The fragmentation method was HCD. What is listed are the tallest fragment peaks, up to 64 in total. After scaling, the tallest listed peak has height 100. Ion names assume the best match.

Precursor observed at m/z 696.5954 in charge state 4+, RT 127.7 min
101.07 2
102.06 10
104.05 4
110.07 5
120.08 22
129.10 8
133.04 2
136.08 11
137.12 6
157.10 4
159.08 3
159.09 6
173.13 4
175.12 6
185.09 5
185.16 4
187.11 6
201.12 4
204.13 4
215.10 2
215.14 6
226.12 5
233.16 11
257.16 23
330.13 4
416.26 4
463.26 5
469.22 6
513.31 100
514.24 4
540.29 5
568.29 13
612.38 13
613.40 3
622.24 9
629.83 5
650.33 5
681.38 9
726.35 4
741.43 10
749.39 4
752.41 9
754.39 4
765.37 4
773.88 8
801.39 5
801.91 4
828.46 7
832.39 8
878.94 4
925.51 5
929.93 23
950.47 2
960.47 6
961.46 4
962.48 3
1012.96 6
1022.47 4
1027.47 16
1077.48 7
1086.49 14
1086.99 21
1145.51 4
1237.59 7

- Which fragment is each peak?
  y1 +R = 175.12 | y3 +QL = 416.26 | y4 +P = 513.31 | y4 2+ = 257.16 | y5 +V = 612.38 | y6 +E = 741.43 | y7 +S = 828.46 | y8 +P = 925.51 | y8 2+ = 463.26 | y13 2+ = 773.88 | y15 2+ +PL = 878.94 | b2 +SP = 185.09 | b4 +FH = 469.22 | b5 +V = 568.29 | b6 +L = 681.38 | b7 +A = 752.41 | b9 +C(cam)D = 1027.47 | b9 2+ = 514.24 | b16 2+ = 929.93 | b19 2+ +PSE = 1086.49 | y13-NH3 2+ = 765.37 | b18-H2O 2+ = 1012.96 | b19-H2O 2+ = 1077.48 | a2 = 157.10 | PQ internal = 226.12 | PHEEE internal = 622.24 | immonium Q = 101.07 | immonium E = 102.06 | immonium H = 110.07 | immonium F = 120.08 | immonium C(cam) = 133.04 | b19 2+ M+1 = 1086.99

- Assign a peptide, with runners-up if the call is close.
    SPFHVLAC(cam)DPLPHEEEPSEVPQLR [99%]